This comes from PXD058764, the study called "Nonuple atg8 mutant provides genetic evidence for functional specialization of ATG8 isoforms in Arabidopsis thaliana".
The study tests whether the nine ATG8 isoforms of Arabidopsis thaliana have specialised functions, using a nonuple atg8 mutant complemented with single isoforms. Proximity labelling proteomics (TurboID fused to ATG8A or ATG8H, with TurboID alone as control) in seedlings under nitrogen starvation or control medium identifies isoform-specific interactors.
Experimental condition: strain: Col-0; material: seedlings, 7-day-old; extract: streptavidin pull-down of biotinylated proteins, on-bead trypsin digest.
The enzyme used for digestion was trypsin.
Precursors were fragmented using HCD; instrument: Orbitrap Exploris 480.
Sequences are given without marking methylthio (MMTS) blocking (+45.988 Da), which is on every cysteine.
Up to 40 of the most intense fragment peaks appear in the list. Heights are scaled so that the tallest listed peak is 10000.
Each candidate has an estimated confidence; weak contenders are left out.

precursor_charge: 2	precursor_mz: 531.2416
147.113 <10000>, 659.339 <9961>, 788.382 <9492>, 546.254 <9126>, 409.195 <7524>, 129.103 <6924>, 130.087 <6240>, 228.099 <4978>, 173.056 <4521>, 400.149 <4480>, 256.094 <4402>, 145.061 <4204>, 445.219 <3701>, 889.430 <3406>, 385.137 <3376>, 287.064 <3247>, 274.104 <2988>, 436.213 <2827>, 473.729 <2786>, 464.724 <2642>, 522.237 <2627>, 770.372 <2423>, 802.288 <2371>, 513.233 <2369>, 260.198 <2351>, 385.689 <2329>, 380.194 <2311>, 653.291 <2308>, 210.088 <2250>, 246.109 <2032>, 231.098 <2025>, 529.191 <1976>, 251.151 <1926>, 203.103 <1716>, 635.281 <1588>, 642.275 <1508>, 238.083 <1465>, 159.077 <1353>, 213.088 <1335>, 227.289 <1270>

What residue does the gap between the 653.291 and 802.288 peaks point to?
Difference 148.997, in line with cysteine (C) with methylthio (MMTS) blocking (residue mass 148.997).

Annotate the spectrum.
147.113 = y1, 260.198 = y2, 409.195 = y3, 546.254 = y4, 659.339 = y5, 788.382 = y6, 889.430 = y7, 445.219 = y7++, 473.729 = y8++, 173.056 = b2, 274.104 = b3, 653.291 = b6, 802.288 = b7, 129.103 = y1-H2O, 130.087 = y1-NH3, 770.372 = y6-H2O, 385.689 = y6-H2O++, 436.213 = y7-H2O++, 464.724 = y8-H2O++, 256.094 = b3-H2O, 385.137 = b4-H2O, 635.281 = b6-H2O, 145.061 = a2, 246.109 = a3, 522.237 = parent-H2O++, 159.077 = int GT, 203.103 = int TE-CO, 213.088 = int TE-H2O, 231.098 = int TE, 251.151 = int LH, 287.064 = int HC, 380.194 = int ELH, 400.149 = int LHC, 513.233 = int LHCL, 529.191 = int ELHC

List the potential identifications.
{"DGTELHCLK": "99%"}

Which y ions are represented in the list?
y1, y2, y3, y4, y5, y6, y7 and y8.

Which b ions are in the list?
b2, b3, b6 and b7.

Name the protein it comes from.
non-specific serine/threonine protein kinase (AT9943_LOCUS10631, A0A7G2EMW4), residues 192 to 200 (not unique: other genes encoding it, 2).

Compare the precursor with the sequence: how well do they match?
The mass error is +0.5 ppm, as the calculated m/z is 531.2414.